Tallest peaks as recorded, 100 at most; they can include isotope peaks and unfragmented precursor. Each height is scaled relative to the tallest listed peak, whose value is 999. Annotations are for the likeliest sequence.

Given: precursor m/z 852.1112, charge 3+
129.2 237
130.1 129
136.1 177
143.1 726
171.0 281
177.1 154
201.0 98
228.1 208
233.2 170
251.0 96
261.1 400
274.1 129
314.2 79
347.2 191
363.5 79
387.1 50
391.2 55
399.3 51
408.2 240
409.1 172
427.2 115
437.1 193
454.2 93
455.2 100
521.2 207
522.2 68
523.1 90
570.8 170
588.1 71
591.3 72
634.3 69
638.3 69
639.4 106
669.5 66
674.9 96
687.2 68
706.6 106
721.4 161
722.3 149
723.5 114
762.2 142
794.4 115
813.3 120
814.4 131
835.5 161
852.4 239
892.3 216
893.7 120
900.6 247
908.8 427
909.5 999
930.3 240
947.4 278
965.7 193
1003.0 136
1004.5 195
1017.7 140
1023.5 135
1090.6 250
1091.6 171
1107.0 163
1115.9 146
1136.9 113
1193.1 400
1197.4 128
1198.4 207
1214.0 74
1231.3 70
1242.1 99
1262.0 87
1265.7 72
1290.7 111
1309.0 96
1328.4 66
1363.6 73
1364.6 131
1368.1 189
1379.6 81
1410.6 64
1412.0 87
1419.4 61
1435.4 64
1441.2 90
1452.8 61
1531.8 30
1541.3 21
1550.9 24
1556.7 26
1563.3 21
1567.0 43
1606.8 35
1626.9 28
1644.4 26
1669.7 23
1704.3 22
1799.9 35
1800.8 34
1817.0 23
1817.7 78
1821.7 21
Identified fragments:
m/z 136.1: imm Y
m/z 143.1: a2
m/z 171.0: b2
m/z 228.1: b3
m/z 261.1: y2
m/z 408.2: y3
m/z 521.2: y4
m/z 522.2: y4 isotope
m/z 634.3: y5
m/z 721.4: y6
m/z 794.4: y14-H2O++
m/z 908.8: y16++
m/z 947.4: y8
m/z 965.7: y17++
m/z 1004.5: y9
m/z 1017.7: b19++
m/z 1090.6: y19++
m/z 1242.1: y22++
m/z 1363.6: y12
m/z 1799.9: y16-NH3
m/z 1800.8: y16-NH3 isotope
Possible identities:
- AVGFSYIPNNKDEDGLISLIFNK (99%)
Mods: none; Molecular formula: C117H180N28O36; Monoisotopic mass: 2553.3115 Da; Explained intensity: 32%; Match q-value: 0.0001; Order not fixed by the main ion series: S5-Y6, P8-K11, D12-D14, N22-K23

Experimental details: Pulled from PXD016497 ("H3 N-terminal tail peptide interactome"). Sample origin: Xenopus laevis. Conditions of this sample: material: egg extract; extract: biotinylated H3.3 N-terminal tail peptide pull-down, streptavidin beads. Digestion enzyme: trypsin. Spectra from Orbitrap Fusion, fragmentation method HCD. Fragment tolerance: 0.5 m/z.